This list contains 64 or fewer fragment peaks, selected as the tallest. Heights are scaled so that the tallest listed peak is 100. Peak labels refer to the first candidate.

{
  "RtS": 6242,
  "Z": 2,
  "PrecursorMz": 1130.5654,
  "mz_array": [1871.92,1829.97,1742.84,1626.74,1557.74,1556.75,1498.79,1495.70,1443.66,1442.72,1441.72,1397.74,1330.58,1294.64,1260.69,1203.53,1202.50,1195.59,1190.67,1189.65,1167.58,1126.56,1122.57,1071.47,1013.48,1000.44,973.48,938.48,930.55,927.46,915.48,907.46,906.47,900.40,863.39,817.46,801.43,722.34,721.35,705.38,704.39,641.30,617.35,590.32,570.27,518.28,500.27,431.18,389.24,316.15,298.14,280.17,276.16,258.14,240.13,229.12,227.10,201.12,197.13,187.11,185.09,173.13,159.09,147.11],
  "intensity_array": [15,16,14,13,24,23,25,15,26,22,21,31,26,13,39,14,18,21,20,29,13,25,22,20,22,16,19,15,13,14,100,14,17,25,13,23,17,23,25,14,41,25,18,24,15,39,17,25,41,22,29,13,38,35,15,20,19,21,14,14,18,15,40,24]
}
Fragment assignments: 915.48 y16^2 | 389.24 y3 | 704.39 y6 | 518.28 y4 | 1260.69 y11 | 276.16 y2 | 258.14 y2-18 | 1397.74 y12 | 298.14 b3-18 | 1189.65 y10 | 1330.58 b12 | 1443.66 b13 | 641.30 internal PSFTHA | 431.18 b4 | 1498.79 y13 | 1557.74 b14 iso1 | 147.11 y1 | 817.46 y7 | 722.34 b13^2 | 1556.75 b14 | 316.15 b3 | 201.12 internal SL | 1071.47 b10 | 229.12 internal LD | 617.35 y5 | 1202.50 b11 | 185.09 internal PS | 500.27 y4-18 | 906.47 y16-18^2 | 1000.44 b9 | 1829.97 y16 | 1871.92 b17 | 570.27 internal PSFTH | 173.13 internal SL-28 | 187.11 internal SV | 1742.84 b16 | 927.46 b17-18^2 | 930.55 y8 | 863.39 b8 | 1626.74 b15-17
Likeliest peptide: DSLDPSFTHAMQLLSVEIEK, high, 99%
Formula: C99H158N24O34S | Backbone bonds with an ion: 15 of 19 | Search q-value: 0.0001 | Protein: KH domain-containing, RNA-binding, signal transduction-associated protein 1 (Khdrbs1, Q91V33) | Residues: 112-131 | Taxon: Rattus norvegicus | Measured neutral mass: 2259.116 Da | Order not fixed by the main ion series: D1-L3, P5-F7

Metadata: organism=Rattus norvegicus. The proteins had been digested by trypsin. The measurements used Q Exactive as the mass spectrometer and HCD for fragmentation.